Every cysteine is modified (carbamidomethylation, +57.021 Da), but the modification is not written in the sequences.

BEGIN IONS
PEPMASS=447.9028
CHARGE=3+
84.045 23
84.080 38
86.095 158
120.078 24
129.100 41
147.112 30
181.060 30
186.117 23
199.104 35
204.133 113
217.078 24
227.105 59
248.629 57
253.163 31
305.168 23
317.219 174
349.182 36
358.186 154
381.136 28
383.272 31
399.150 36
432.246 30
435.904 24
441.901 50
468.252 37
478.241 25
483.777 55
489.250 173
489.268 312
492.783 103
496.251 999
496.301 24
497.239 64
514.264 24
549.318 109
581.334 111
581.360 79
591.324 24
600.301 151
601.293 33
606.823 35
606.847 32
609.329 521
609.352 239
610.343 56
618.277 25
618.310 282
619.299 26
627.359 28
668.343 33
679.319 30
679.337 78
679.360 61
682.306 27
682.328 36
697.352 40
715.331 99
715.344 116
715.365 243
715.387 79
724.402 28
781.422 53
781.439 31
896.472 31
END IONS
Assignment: EDLRLPEGDLGK (very strong)
Mods: none
Elemental formula: C57H96N16O21
Error: -5.2 ppm
Share of listed intensity explained: 68%
Bond coverage: 10 of 11
Measured neutral mass: 1340.687 Da
Assigned peaks: {"b4-H2O": 496.251, "b5-H2O": 609.329, "y5": 489.268, "y6": 618.310, "y7": 715.365, "y3": 317.219, "Imm-L/I": 86.095, "y7++": 358.186, "y6-H2O": 600.301, "y2": 204.133, "y10++": 549.318, "y9++": 492.783, "b4-NH3": 497.239, "internal-PE": 227.105, "b4-H2O++": 248.629, "y9-H2O++": 483.777, "precursor-H2O+++": 441.901, "y7-H2O": 697.352, "Imm-K-NH3": 84.080, "y7-H2O++": 349.182, "internal-PEGD": 399.150, "y6-NH3": 601.293, "y4": 432.246, "y1": 147.112, "b6": 724.402, "a2": 217.078, "b4": 514.264, "b5-H2O++": 305.168, "Imm-E-H2O": 84.045}

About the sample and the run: Material from Homo sapiens was analysed. Proteins were digested with trypsin. The experiment used TripleTOF 5600 as its mass spectrometer.